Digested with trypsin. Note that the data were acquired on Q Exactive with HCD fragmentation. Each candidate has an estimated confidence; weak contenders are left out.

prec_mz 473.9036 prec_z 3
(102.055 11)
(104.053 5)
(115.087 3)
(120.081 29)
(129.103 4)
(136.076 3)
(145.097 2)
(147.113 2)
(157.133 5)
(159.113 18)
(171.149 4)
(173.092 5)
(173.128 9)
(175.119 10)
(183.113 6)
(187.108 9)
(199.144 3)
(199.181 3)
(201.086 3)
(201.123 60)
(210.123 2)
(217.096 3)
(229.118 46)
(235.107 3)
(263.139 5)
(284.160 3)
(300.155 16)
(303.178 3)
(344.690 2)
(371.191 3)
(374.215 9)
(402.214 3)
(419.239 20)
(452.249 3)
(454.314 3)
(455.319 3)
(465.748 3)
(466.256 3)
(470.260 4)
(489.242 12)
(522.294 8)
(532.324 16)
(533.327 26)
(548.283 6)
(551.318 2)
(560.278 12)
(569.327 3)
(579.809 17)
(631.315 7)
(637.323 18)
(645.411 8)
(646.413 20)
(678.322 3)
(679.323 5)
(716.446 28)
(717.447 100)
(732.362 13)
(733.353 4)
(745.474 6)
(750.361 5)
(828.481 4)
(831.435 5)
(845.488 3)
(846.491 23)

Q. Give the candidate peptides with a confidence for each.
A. VVEAAAEAMEPFR
Conf.: 0.99

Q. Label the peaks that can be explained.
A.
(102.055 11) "imm. E"
(104.053 5) "imm. M"
(115.087 3) "unassigned"
(120.081 29) "imm. F"
(129.103 4) "unassigned"
(136.076 3) "unassigned"
(145.097 2) "unassigned"
(147.113 2) "unassigned"
(157.133 5) "unassigned"
(159.113 18) "unassigned"
(171.149 4) "a(2)"
(173.092 5) "unassigned"
(173.128 9) "unassigned"
(175.119 10) "y(1)"
(183.113 6) "unassigned"
(187.108 9) "unassigned"
(199.144 3) "b(2)"
(199.181 3) "unassigned"
(201.086 3) "unassigned"
(201.123 60) "unassigned"
(210.123 2) "y(3)++"
(217.096 3) "unassigned"
(229.118 46) "unassigned"
(235.107 3) "unassigned"
(263.139 5) "unassigned"
(284.160 3) "unassigned"
(300.155 16) "unassigned"
(303.178 3) "unassigned"
(344.690 2) "unassigned"
(371.191 3) "unassigned"
(374.215 9) "unassigned"
(402.214 3) "y(3)-NH3"
(419.239 20) "y(3)"
(452.249 3) "b(5)-H2O"
(454.314 3) "unassigned"
(455.319 3) "unassigned"
(465.748 3) "unassigned"
(466.256 3) "unassigned"
(470.260 4) "b(5)"
(489.242 12) "unassigned"
(522.294 8) "unassigned"
(532.324 16) "unassigned"
(533.327 26) "unassigned"
(548.283 6) "y(4)"
(551.318 2) "unassigned"
(560.278 12) "unassigned"
(569.327 3) "unassigned"
(579.809 17) "unassigned"
(631.315 7) "unassigned"
(637.323 18) "unassigned"
(645.411 8) "unassigned"
(646.413 20) "unassigned"
(678.322 3) "unassigned"
(679.323 5) "y(5)"
(716.446 28) "unassigned"
(717.447 100) "unassigned"
(732.362 13) "unassigned"
(733.353 4) "unassigned"
(745.474 6) "unassigned"
(750.361 5) "y(6)"
(828.481 4) "unassigned"
(831.435 5) "unassigned"
(845.488 3) "unassigned"
(846.491 23) "unassigned"

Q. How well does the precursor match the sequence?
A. The mass error is +1.8 ppm, as the calculated m/z is 473.9027.

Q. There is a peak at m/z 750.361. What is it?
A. The m/z 750.361 peak is y(6), meaning the last 6 residues (AMEPFR), charge 1+.

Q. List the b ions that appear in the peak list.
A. b2 and b5.